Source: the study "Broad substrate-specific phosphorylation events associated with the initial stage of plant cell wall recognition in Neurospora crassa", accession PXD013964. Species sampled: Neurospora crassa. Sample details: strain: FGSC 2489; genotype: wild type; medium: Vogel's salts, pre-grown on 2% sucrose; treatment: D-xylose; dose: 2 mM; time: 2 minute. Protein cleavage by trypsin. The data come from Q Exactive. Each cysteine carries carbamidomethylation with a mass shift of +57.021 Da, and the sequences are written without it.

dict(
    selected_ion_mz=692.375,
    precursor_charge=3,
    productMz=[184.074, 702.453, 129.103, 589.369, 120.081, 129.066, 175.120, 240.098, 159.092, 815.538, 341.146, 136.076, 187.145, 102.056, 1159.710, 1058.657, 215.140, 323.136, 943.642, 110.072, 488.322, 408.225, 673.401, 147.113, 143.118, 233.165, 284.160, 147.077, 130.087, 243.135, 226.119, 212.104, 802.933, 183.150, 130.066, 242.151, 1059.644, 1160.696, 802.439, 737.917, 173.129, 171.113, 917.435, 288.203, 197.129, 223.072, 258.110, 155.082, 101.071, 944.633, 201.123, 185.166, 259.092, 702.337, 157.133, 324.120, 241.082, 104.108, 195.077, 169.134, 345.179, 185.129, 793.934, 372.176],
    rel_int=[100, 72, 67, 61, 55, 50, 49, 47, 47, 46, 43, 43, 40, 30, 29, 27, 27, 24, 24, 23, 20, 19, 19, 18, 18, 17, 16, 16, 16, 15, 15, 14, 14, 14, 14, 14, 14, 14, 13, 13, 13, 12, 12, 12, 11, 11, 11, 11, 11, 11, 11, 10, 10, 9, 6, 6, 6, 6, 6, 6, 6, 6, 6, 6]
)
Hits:
  EQTLEEWTDKLLTSILR 99%
Modified residues: none
Formula: C92H151N23O31
Calculated monoisotopic mass: 2074.0946 Da
Share of listed intensity explained: 51%
Cleavages seen: 13 of 16
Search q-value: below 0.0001
From protein: Ubiquitin conjugation factor E4 (NCU03357, V5IN07)
Position in protein: 129-145
Taxon: Neurospora crassa
Observed mass: 2074.103 Da
Fragment assignments:
y1+	175.120
y2+	288.203
y4+	488.322
y5+	589.369
y6+	702.453
y7+	815.538
y8+	943.642
y9+	1058.657
y10+	1159.710
y11++	673.401
y12++	737.917
y13++	802.439
b2+	258.110
y13-NH3++	793.934
b2-H2O+	240.098
b2-NH3+	241.082
b3-H2O+	341.146
a1+	102.056
internal SI-CO	173.129
internal TL-CO	187.145
internal TL-H2O	197.129
internal SI	201.123
internal TL	215.140
internal LE	243.135
internal EE	259.092
internal TDK	345.179
internal LEE	372.176
immonium Q	101.071
immonium W	159.092